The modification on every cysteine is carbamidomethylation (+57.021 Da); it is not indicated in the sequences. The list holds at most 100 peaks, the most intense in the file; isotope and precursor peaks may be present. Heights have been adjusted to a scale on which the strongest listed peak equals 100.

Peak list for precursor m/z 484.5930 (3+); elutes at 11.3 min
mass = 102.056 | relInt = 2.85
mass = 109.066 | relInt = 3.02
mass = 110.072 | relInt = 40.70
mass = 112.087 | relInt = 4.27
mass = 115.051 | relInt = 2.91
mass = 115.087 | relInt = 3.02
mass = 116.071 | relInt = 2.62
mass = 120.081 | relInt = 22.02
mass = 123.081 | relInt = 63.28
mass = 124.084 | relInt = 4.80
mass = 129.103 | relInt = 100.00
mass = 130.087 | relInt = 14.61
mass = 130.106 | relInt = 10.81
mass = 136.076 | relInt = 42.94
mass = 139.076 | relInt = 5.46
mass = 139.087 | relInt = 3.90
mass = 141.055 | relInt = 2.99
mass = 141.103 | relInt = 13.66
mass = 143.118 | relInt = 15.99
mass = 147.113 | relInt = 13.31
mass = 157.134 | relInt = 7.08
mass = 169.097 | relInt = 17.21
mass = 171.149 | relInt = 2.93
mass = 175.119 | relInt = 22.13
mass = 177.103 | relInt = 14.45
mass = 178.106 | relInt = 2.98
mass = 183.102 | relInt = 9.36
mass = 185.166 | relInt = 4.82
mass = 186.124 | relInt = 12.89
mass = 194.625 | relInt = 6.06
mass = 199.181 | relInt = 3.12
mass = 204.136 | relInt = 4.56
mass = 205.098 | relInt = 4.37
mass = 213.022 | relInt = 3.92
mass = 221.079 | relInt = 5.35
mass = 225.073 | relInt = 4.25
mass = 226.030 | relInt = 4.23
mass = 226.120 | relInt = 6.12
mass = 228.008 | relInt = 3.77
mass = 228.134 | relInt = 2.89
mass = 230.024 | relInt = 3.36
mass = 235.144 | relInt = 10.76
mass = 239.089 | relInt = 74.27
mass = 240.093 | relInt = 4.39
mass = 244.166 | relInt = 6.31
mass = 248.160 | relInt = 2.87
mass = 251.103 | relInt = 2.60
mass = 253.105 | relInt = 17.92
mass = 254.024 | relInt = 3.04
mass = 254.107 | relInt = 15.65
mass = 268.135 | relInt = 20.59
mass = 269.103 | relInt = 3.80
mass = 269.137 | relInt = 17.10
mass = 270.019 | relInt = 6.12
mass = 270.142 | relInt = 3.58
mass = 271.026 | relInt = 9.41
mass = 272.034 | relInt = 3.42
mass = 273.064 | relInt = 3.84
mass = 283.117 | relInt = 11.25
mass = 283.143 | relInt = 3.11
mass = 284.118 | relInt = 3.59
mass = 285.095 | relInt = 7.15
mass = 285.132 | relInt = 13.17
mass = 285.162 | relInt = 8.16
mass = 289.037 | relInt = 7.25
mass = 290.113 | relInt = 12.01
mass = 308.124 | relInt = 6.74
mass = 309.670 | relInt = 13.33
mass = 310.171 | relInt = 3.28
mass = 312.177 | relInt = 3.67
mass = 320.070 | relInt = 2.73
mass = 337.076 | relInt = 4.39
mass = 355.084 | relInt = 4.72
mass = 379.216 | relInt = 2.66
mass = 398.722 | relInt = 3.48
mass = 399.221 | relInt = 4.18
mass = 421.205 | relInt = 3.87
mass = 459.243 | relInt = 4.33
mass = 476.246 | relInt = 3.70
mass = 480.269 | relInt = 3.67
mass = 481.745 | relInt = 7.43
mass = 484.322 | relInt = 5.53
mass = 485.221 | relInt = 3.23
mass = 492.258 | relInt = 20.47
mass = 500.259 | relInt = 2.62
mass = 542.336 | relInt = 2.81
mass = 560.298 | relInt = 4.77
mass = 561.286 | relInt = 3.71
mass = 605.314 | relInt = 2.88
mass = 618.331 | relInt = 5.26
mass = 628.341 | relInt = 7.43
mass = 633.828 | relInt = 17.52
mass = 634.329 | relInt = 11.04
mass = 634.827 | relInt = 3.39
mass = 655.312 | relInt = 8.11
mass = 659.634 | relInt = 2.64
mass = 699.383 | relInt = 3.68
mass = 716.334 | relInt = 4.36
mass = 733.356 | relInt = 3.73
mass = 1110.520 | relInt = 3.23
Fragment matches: 175.119: y1, 194.625: y3(2+), 618.331: y5, 309.670: y5(2+), 733.356: y6, 480.269: y8(2+), 605.314: y10(2+), 633.828: y11(2+), 186.124: b2, 561.286: b11(2+), 500.259: y4-NH3, 716.334: y6-NH3, 169.097: b2-NH3, 226.120: b3-NH3, 459.243: b9-H2O(2+), 102.056: immonium E, 112.087: immonium R-NH3, 136.076: immonium Y, 310.171: y5(2+) isotope, 634.329: y11(2+) isotope, 634.827: y11(2+) 2nd isotope
Interpretation: GKGSYLIDTEGRR
Est. probability: 99%
Error: +3.0 ppm
Bonds covered: 8 of 12
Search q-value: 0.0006
Measured neutral mass: 1450.757 Da
Order not shown by the fragments: G1-K2, S4-Y5, T9-E10

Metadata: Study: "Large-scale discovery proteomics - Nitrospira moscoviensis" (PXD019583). Sample organism: Nitrospira moscoviensis. The sample: strain: M-1; genome: NZ_CP011801.1; material: cells; medium: NOB mineral salts medium with nitrite; setting: membrane bioreactor, steady state; extract: membrane protein fraction (DDM solubilised). Protease for the digest: trypsin. What were the spectra measured on? Q Exactive.